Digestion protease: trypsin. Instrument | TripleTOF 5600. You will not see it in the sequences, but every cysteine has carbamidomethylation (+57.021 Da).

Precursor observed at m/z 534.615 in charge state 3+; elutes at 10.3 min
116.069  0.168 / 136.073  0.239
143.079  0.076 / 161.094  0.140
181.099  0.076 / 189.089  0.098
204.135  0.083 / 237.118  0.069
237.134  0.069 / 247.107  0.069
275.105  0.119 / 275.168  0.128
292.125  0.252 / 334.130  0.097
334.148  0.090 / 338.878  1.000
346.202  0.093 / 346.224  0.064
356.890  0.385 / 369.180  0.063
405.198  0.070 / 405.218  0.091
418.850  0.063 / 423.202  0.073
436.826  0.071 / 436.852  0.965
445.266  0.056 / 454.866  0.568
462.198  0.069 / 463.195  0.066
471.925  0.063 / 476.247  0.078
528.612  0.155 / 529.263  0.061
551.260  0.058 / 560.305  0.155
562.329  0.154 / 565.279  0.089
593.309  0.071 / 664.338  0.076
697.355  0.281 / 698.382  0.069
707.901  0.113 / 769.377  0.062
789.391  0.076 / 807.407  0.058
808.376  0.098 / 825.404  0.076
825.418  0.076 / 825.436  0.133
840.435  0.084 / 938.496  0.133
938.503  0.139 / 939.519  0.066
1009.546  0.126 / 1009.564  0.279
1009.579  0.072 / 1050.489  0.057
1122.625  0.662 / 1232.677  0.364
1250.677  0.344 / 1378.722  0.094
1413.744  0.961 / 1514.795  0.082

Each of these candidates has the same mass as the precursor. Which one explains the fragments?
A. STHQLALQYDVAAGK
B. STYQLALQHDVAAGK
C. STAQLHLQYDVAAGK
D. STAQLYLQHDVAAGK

Option: B; peptide: STYQLALQHDVAAGK. Matched b and y fragment ions: 8 for A, 14 for B, 8 for C and 11 for D.

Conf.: firm
Peaks accounted for: [(136.07, "imm(Y)"), (161.09, "a2"), (189.09, "b2"), (204.14, "y2"), (275.17, "y3"), (346.20, "y4"), (462.20, "b4-18"), (476.25, "internal-YQLA"), (528.61, "parent-18^3"), (560.31, "y6"), (664.34, "b6"), (697.36, "y7"), (698.38, "y13-18^2"), (807.41, "y8-18"), (825.42, "y8"), (938.50, "y9"), (1009.55, "y10"), (1122.63, "y11"), (1232.68, "y12-18"), (1250.68, "y12"), (1413.74, "y13"), (1514.80, "y14")]